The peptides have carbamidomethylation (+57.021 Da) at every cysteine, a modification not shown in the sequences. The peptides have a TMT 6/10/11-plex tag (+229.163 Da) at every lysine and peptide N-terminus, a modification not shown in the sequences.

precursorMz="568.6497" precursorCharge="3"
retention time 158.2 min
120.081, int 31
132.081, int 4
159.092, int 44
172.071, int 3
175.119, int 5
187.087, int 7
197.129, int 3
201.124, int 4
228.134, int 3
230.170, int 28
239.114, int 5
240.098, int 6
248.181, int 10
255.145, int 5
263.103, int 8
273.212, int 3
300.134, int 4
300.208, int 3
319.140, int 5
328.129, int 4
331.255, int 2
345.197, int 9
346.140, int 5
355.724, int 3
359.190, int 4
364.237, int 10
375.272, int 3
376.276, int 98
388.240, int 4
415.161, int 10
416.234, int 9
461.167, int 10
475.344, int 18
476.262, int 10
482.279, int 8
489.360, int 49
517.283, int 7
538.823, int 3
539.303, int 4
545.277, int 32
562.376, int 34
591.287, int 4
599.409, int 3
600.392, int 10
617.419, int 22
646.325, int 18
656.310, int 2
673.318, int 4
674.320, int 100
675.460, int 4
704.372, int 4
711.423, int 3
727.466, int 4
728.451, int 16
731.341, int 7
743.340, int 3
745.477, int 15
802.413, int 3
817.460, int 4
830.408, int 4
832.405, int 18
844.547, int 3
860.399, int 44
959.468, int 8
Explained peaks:
- 376.276: y1 +K
- 489.360: y2 +L
- 617.419: y3 +Q
- 745.477: y4 +Q
- 844.547: y5 +V
- 345.197: b1 +D
- 416.234: b2 +A
- 545.277: b3 +E
- 674.320: b4 +E
- 860.399: b5 +W
- 959.468: b6 +V
- 599.409: y3-H2O
- 600.392: y3-NH3
- 727.466: y4-H2O
- 728.451: y4-NH3
- 656.310: b4-H2O
- 388.240: a2
- 517.283: a3
- 646.325: a4
- 832.405: a5
- 228.134: internal VQ
- 159.092: immonium W
- 230.170: cleaved tag
Proposed peptides:
  DAEEWVQQLK | almost certain, 99%
Modifications: only the fixed ones; Molecular formula: C71[13C]8H124N16[15N]2O23; Calculated mass: 1702.9296 Da; Matched intensity: 67%; Bond coverage: 9 of 9; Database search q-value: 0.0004; Source protein: Src kinase-associated phosphoprotein 2 (SKAP2, O75563); Position in protein: 206-215; Species: Homo sapiens; Measured neutral mass: 1702.927 Da; Residues the ladder does not order: none

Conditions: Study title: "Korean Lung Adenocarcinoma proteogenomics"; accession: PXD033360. The material is from Homo sapiens. Recorded for this sample: material: lung tissue; clinical group: never-smoker lung adenocarcinoma without EGFR or ALK alteration; extract: tryptic peptides, high-pH reversed-phase fraction, global proteome; fraction: 11. enzyme=trypsin. The spectra come from Q Exactive, and fragmentation was by HCD.